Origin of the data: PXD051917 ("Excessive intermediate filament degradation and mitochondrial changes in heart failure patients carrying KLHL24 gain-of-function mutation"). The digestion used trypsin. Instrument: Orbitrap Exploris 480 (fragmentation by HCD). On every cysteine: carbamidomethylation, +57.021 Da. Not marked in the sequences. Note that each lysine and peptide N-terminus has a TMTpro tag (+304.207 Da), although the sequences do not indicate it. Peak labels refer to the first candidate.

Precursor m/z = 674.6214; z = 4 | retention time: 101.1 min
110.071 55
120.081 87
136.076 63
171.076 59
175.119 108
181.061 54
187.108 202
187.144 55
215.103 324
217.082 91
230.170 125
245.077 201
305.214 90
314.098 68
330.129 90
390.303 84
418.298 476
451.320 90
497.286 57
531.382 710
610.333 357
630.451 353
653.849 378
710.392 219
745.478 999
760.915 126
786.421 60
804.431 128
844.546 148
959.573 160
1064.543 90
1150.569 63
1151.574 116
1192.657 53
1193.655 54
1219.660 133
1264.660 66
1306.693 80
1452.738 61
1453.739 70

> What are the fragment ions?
{"y1": 175.119, "y5^2": 497.286, "y7": 1219.660, "y7^2": 610.333, "y8": 1306.693, "y8^2": 653.849, "y9^2": 710.392, "y10^2": 760.915, "y11^2": 804.431, "b1": 418.298, "b2": 531.382, "b3": 630.451, "b4": 745.478, "b5": 844.546, "b6": 959.573, "a1": 390.303, "internal VD-28": 187.108, "internal VD": 215.103, "internal ES": 217.082, "internal DE": 245.077, "internal DVD": 330.129, "tag ion": 305.214}

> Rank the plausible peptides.
LLVDVDESTLSPEEQKER - 99%

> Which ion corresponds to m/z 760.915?
Ion: y10^2. m/z: 760.915. Corresponds to the last 10 residues (TLSPEEQKER), charge 2+.

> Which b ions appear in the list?
b1, b2, b3, b4, b5 and b6.